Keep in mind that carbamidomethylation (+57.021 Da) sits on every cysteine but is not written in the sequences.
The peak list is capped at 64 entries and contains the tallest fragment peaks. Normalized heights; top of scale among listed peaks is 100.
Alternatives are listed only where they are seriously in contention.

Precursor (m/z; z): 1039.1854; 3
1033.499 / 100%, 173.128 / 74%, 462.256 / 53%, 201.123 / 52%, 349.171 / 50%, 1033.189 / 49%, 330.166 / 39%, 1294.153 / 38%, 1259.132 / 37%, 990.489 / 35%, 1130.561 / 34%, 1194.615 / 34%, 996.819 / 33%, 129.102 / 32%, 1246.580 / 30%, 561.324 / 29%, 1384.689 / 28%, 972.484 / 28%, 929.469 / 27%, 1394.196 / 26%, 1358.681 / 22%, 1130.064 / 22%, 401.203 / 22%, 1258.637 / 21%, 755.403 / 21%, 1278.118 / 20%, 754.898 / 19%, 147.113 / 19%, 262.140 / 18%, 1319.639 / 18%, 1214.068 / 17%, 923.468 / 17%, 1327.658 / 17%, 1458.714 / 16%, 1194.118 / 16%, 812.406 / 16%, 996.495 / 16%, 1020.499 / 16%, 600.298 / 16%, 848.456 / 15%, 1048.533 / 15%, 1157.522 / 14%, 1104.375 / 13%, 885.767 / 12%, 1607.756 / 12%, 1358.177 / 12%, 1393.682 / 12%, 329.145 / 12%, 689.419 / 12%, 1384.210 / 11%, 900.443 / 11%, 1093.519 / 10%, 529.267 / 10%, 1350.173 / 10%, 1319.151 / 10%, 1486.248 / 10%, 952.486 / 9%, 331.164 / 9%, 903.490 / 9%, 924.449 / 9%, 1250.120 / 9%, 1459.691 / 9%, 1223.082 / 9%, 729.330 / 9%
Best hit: SLEAQAEKYSQKEDRYEEEIKVLSDK
Match probability: 99%
Competing matches: none in contention
Modified residues: none; Monoisotopic mass: 3114.5357 Da; Error: -0.4 ppm; Explained intensity: 78%; Backbone bonds with an ion: 17 of 25; From protein: Tropomyosin alpha-1 chain (TPM1, P09493); Location: 206-231; Organism: Homo sapiens; Precursor neutral mass: 3114.534 Da
Marked peaks: 129.102 [y1-H2O], 147.113 [y1], 173.128 [a2], 201.123 [b2], 262.140 [y2], 329.145 [internal EAQ], 330.166 [b3], 331.164 [y3-H2O], 349.171 [y3], 401.203 [b4], 462.256 [y4], 529.267 [b5], 561.324 [y5], 600.298 [b6], 689.419 [y6], 754.898 [y12++], 755.403 [y12++ isotope], 812.406 [y13++], 929.469 [y23+++], 972.484 [y24+++], 996.495 [y16-NH3++], 1020.499 [b9], 1033.189 [precursor-H2O+++], 1033.499 [precursor-NH3+++], 1048.533 [y17++], 1130.064 [y18++], 1130.561 [y18++ isotope], 1157.522 [b19++], 1194.118 [y19++], 1194.615 [y19++ isotope], 1214.068 [b20++], 1250.120 [y20-NH3++], 1258.637 [y20++], 1259.132 [y20++ isotope], 1278.118 [b21++], 1294.153 [y21++], 1319.151 [b22-NH3++], 1327.658 [b22++], 1358.177 [y22++], 1358.681 [y22++ isotope], 1384.689 [y23-H2O++], 1393.682 [y23++], 1607.756 [b14]

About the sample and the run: Species: Homo sapiens. The sample: run type: fraction series; material: ureter tissue; clinical group: healthy; extract: whole tissue protein extract, OFFGel isoelectric focusing prefractionation, tryptic digest; method: Q Exactive, 120 min reversed-phase gradient, DDA; fraction: OFFGel fraction 2. Proteins were cut into peptides with trypsin. The experiment used HCD for fragmentation.